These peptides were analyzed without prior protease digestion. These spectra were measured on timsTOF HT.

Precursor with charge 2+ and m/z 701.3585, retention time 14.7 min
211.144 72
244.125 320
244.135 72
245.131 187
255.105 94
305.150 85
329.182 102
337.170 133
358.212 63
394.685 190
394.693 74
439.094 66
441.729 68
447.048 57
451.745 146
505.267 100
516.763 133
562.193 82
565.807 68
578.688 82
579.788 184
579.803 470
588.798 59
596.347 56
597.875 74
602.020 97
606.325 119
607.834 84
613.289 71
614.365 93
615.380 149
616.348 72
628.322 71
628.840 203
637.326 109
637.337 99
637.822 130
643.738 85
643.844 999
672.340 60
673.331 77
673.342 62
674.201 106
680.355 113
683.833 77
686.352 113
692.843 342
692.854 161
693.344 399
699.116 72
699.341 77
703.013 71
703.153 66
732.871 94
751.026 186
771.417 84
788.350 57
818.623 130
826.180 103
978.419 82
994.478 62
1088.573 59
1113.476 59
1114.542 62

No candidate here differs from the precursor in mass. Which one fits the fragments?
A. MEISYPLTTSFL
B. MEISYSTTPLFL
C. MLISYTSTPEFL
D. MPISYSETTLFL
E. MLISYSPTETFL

It is C, MLISYTSTPEFL.

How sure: high, 90%
Peak labels:
b2+: 245.13
b3+: 358.21
y4+: 505.27
y5+: 606.33
prec-NH3++: 692.84
y6+: 693.34
b9+: 994.48